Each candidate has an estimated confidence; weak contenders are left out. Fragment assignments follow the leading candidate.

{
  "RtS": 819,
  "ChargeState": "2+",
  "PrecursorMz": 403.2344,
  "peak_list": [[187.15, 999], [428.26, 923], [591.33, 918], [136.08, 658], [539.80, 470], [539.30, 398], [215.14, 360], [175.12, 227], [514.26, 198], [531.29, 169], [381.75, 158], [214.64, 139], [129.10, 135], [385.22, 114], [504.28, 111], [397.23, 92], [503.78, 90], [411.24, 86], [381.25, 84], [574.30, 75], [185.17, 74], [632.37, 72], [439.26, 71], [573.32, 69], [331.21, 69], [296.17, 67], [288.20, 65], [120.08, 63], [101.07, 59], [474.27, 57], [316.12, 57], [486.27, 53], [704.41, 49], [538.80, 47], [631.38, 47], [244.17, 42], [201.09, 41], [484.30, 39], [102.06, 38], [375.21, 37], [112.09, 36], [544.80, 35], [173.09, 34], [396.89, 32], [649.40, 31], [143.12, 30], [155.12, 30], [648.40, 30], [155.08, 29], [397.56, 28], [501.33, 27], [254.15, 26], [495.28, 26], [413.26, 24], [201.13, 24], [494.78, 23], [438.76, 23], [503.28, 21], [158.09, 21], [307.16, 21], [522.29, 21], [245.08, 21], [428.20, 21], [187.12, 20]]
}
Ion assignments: 175.12 = y1, 331.21 = y3, 428.26 = y4, 214.64 = y4++, 591.33 = y5, 296.17 = y5++, 704.41 = y6, 215.14 = b2, 158.09 = y1-NH3, 411.24 = y4-NH3, 574.30 = y5-NH3, 514.26 = b5-H2O, 187.15 = a2, 155.08 = internal-PG, 254.15 = internal-PGV, 112.09 = Imm-R-NH3, 136.08 = Imm-Y
What it could be: {"TLYPGVR": "99%"}
Formula: C37H60N10O10
Error: +6.0 ppm
Matched intensity: 60%
Bond coverage: 5 of 6
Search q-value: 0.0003
Protein: NADH-dependent phenylglyoxylate dehydrogenase subunit epsilon (DEACI_1343, A0A8S0X4C0)
Neutral mass: 804.454 Da
Residues the ladder does not order: G5-V6

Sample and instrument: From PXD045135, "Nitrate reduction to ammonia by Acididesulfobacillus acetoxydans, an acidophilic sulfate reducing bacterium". Species of origin: Acididesulfobacillus acetoxydans. Sample conditions: strain: DSM 29876; material: cells; medium: anoxic basal medium with glycerol and yeast extract; time: mid-exponential phase; treatment: sulfate as electron acceptor (20 mM sulfate). Digestion was done with trypsin. MS/MS on Orbitrap Exploris 480, fragmentation by HCD.